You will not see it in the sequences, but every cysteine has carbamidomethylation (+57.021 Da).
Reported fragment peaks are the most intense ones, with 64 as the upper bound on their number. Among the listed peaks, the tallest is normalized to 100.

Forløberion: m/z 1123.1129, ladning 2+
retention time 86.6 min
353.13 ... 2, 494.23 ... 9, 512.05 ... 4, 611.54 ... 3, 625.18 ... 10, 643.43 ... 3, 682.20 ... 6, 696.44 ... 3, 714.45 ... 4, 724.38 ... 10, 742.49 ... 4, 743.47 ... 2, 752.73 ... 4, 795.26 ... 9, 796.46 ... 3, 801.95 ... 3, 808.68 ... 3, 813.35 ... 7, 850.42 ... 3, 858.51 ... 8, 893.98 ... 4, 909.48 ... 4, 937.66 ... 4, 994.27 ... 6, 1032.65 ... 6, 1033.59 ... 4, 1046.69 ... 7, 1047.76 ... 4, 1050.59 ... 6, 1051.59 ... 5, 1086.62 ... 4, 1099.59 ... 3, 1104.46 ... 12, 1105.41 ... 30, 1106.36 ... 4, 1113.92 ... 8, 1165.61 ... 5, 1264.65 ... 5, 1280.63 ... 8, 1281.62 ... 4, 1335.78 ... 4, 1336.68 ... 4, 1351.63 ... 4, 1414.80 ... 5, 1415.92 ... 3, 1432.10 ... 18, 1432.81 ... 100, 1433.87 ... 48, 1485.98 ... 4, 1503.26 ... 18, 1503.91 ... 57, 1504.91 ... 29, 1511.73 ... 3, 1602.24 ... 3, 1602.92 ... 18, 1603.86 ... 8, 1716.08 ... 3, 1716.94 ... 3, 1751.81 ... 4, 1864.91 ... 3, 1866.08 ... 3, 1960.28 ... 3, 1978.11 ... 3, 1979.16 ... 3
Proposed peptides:
1) EELSALVAPAFAHTSQVLIDK(+6.02): 0.99
PTMs: a heavy SILAC label on K21 | Formula: C95[13C]6H163N25O32 | Theoretical neutral mass: 2244.2097 Da | Protein: Multifunctional protein CAD (Cad, B2RQC6) | Protein's organism: Mus musculus | Order not shown by the fragments: F11-A12, S15-V17, D20-K21
What each peak is: 494.23 y4, 808.68 y7, 909.48 y8, 1046.69 y9, 1264.65 y11, 1335.78 y12, 1432.81 y13, 1503.91 y14, 752.73 y14++, 1602.92 y15, 801.95 y15++, 1716.08 y16, 858.51 y16++, 893.98 y17++, 937.66 y18++, 994.27 y19++, 643.43 b6, 742.49 b7, 813.35 b8, 1751.81 b17, 1864.91 b18, 1978.11 b19, 1099.59 y10-H2O, 1414.80 y13-H2O, 1485.98 y14-H2O, 625.18 b6-H2O, 724.38 b7-H2O, 795.26 b8-H2O, 714.45 a7, 796.46 b8-H2O M+1, 1047.76 y9 M+1, 1433.87 y13 M+1, 1504.91 y14 M+1, 1603.86 y15 M+1, 1716.94 y16 M+1, 1866.08 b18 M+1, 1979.16 b19 M+1

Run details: The origin of the sample is Mus musculus. Sample conditions: strain: TtT/GF; material: cultured cells; silac mix: vehicle (light) and SB431542 TGFβ receptor I inhibitor (heavy); fraction: fraction 4. Protein digestion was performed with trypsin. The instrument in this experiment was LTQ Orbitrap. Expect fragment mass errors of up to 0.5 m/z.